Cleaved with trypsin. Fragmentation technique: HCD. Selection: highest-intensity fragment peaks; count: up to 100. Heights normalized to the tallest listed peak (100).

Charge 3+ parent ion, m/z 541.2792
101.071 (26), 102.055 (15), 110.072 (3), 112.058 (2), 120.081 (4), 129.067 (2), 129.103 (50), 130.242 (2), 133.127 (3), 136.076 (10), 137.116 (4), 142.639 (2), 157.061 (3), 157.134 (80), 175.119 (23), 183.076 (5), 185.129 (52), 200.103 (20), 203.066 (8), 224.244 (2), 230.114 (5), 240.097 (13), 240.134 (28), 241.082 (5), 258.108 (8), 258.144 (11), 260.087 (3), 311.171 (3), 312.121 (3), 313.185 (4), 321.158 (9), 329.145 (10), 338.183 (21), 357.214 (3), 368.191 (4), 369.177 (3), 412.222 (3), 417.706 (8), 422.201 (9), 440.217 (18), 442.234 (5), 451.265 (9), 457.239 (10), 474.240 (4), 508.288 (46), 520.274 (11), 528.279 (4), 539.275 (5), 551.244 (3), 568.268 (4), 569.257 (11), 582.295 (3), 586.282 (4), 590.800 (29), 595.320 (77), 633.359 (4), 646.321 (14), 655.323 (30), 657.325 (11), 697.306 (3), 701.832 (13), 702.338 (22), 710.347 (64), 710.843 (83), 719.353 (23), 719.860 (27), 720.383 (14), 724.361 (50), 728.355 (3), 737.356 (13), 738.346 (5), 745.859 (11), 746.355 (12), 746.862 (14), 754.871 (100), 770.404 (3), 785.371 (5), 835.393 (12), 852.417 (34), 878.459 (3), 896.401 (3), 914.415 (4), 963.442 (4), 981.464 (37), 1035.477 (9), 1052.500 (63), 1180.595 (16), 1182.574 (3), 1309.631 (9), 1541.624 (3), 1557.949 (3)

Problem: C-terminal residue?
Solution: Arginine, R.

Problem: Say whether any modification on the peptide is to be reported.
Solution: The answer is no.

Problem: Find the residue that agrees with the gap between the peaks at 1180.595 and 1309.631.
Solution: They sit 129.036 apart, and that matches glutamate (E) (residue mass 129.043).

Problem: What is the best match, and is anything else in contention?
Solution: IAQEKAEQESGLYR
Estimated probability: 0.99

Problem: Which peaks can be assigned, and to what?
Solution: y13²⁺ (754.871) | y12-NH3²⁺ (710.843) | a2 (157.134) | y5 (595.320) | y12-H2O²⁺ (710.347) | y9 (1052.500) | b2 (185.129) | y6 (724.361) | y4 (508.288) | y8 (981.464) | y7 (852.417) | y11²⁺ (655.323) | y10²⁺ (590.800) | internal EK-H2O (240.134) | y12²⁺+i (719.860) | immonium Q (101.071) | y12²⁺ (719.353) | y1 (175.119) | y2 (338.183) | internal AQ (200.103) | y10 (1180.595) | immonium E (102.055) | y11-H2O²⁺ (646.321) | y13-NH3²⁺+i (746.862) | internal QE-H2O (240.097) | y13-NH3²⁺ (746.355) | y7-NH3 (835.393) | internal EK (258.144) | y13-H2O²⁺ (745.859) | immonium Y (136.076) | internal AQEK (457.239) | internal AQE (329.145) | y3 (451.265) | y11 (1309.631) | y2-NH3 (321.158) | y9-NH3 (1035.477) | y7-H2O²⁺ (417.706) | internal QE (258.108) | b4 (442.234) | internal QE-CO (230.114) | b3 (313.185) | b11²⁺ (586.282) | b7 (770.404)

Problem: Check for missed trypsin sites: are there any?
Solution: n = 1; after K5.

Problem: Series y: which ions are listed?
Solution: y1, y2, y3, y4, y5, y6, y7, y8, y9, y10, y11, y12 and y13.

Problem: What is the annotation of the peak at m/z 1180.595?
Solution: That peak, m/z 1180.595, is y10: the last 10 residues (KAEQESGLYR), charge 1+.

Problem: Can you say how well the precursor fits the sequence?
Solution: The deviation from the calculated m/z of 541.2775 is +3.1 ppm.